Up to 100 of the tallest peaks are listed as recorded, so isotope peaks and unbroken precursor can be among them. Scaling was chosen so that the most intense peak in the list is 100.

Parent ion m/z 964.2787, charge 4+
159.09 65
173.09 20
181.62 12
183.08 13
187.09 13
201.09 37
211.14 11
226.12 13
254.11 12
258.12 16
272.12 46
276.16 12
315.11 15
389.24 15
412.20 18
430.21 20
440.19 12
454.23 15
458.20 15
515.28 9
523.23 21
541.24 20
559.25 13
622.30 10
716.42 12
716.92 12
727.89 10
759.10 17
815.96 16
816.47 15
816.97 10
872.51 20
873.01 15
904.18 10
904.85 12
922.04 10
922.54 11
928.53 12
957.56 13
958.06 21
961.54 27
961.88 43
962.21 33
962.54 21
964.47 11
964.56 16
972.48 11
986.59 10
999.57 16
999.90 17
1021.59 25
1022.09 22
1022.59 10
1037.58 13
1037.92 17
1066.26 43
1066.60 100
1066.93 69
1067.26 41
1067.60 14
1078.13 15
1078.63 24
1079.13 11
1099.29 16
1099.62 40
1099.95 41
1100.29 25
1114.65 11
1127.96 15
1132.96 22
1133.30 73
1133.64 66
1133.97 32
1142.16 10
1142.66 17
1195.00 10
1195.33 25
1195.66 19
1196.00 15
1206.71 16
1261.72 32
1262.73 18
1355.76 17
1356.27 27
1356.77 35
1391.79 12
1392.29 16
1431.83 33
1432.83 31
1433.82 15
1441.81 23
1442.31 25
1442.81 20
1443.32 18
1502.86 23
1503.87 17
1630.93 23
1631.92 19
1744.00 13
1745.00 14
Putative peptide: EAAWTVSNITAGNQKQIQAVIQAGIFQQLRTVLEK - confident, 99%
Modifications: none
Molecular formula: C171H281N49O52
Calculated mass: 3853.0850 Da
Error: +0.2 ppm
Residues whose order the peaks leave open: E1-A2, S7-I9, T10-A11, G12-K15, G24-I25, Q28-V32, E34-K35
Fragment ions: y2 at 276.16, y3 at 389.24, y8 at 986.59, y9 at 1114.65, y10 at 1261.72, y12 at 1431.83, y12++ at 716.42, y13 at 1502.86, y14 at 1630.93, y14++ at 815.96, y15 at 1744.00, y15++ at 872.51, y16++ at 922.04, y17++ at 957.56, y18++ at 1021.59, y19++ at 1078.13, y20++ at 1142.16, y24++ at 1355.76, y24+++ at 904.18, y26++ at 1441.81, y26+++ at 961.54, y29+++ at 1066.26, y30+++ at 1099.29, y31+++ at 1132.96, y32+++ at 1195.00, b2 at 201.09, b3 at 272.12, b4 at 458.20, b5 at 559.25, b9 at 972.48, b2-H2O at 183.08, b3-H2O at 254.11, b4-H2O at 440.19, b5-H2O at 541.24, a2 at 173.09, a4 at 430.21, internal AW at 258.12, imm. W at 159.09, y12++ 13C at 716.92, y14++ 13C at 816.47, y14++ 13C2 at 816.97, y15++ 13C at 873.01, y16++ 13C at 922.54, y17++ 13C at 958.06, y26+++ 13C at 961.88, y26+++ 13C2 at 962.21, y26+++ 13C3 at 962.54, y18++ 13C at 1022.09, y18++ 13C2 at 1022.59, y29+++ 13C at 1066.60, y29+++ 13C2 at 1066.93, y29+++ 13C3 at 1067.26, y19++ 13C at 1078.63, y19++ 13C2 at 1079.13, y30+++ 13C at 1099.62, y30+++ 13C2 at 1099.95, y30+++ 13C3 at 1100.29, y31+++ 13C at 1133.30, y31+++ 13C2 at 1133.64, y31+++ 13C3 at 1133.97, y20++ 13C at 1142.66, y32+++ 13C at 1195.33, y32+++ 13C2 at 1195.66, y32+++ 13C3 at 1196.00, y10 13C at 1262.73, y24++ 13C at 1356.27, y24++ 13C2 at 1356.77, y12 13C at 1432.83, y12 13C2 at 1433.82, y26++ 13C at 1442.31, y26++ 13C2 at 1442.81, y26++ 13C3 at 1443.32, y13 13C at 1503.87, y14 13C at 1631.92, y15 13C at 1745.00

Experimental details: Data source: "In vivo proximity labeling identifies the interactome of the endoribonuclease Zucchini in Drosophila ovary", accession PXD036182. The origin of the sample is Drosophila melanogaster. TurboID proximity labeling in Drosophila ovaries was used to map the proximal proteome of the piRNA biogenesis endoribonuclease Zucchini (Zuc). Biotinylated peptides from ovaries expressing Zuc-TurboID were compared with a control TurboID construct, here a nuclear export signal (NES) TurboID. The sample: material: ovary; extract: streptavidin-enriched biotinylated peptides. Peptides were produced with trypsin as the protease. Measured on Orbitrap Eclipse (HCD).